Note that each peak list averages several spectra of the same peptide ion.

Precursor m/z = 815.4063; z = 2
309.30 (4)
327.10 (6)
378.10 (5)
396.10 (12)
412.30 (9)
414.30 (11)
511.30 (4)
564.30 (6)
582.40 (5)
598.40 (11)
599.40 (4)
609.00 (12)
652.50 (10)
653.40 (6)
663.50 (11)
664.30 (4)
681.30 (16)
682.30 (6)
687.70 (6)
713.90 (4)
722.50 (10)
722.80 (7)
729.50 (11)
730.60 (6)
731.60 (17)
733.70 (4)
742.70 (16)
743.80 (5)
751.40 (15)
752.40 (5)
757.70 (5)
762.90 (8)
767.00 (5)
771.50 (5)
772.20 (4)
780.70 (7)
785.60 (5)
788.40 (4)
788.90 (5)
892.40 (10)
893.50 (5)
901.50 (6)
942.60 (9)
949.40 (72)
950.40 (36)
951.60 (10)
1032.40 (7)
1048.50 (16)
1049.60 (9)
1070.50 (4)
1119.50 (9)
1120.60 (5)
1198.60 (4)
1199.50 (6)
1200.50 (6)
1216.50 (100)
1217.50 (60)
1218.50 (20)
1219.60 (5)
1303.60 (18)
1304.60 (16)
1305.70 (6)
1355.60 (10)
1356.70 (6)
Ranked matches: {"PASASPAVGYMSVHQK": "99%"}
Calculated mass: 1628.7981 Da
Protein: 2-oxoglutarate dehydrogenase E1 component (sucA, P0AFG3)
Protein positions: 905-920
Protein's organism: Escherichia coli
Ion assignments:
309.30 (4) "none"
327.10 (6) "b4"
378.10 (5) "none"
396.10 (12) "b5-H2O"
412.30 (9) "y3"
414.30 (11) "b5"
511.30 (4) "none"
564.30 (6) "b7-H2O"
582.40 (5) "none"
598.40 (11) "y5"
599.40 (4) "y5 isotope"
609.00 (12) "y11^2+"
652.50 (10) "y12^2+"
653.40 (6) "none"
663.50 (11) "none"
664.30 (4) "none"
681.30 (16) "b8"
682.30 (6) "b8 isotope"
687.70 (6) "none"
713.90 (4) "none"
722.50 (10) "y14-H2O^2+"
722.80 (7) "none"
729.50 (11) "y6"
730.60 (6) "y6 isotope"
731.60 (17) "y14^2+"
733.70 (4) "none"
742.70 (16) "none"
743.80 (5) "none"
751.40 (15) "none"
752.40 (5) "none"
757.70 (5) "none"
762.90 (8) "none"
767.00 (5) "y15^2+"
771.50 (5) "none"
772.20 (4) "none"
780.70 (7) "none"
785.60 (5) "none"
788.40 (4) "none"
788.90 (5) "none"
892.40 (10) "y7"
893.50 (5) "y7 isotope"
901.50 (6) "b10"
942.60 (9) "none"
949.40 (72) "y8"
950.40 (36) "y8 isotope"
951.60 (10) "none"
1032.40 (7) "b11"
1048.50 (16) "y9"
1049.60 (9) "y9 isotope"
1070.50 (4) "none"
1119.50 (9) "y10 or b12"
1120.60 (5) "none"
1198.60 (4) "y11-H2O"
1199.50 (6) "y11-NH3"
1200.50 (6) "b13-H2O"
1216.50 (100) "y11"
1217.50 (60) "y11 isotope"
1218.50 (20) "none"
1219.60 (5) "none"
1303.60 (18) "y12"
1304.60 (16) "y12 isotope"
1305.70 (6) "none"
1355.60 (10) "b14"
1356.70 (6) "none"

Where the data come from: Biological source: Escherichia coli. The fragments were produced by CID. Low-resolution MS/MS; allow 0.5 m/z on fragment masses.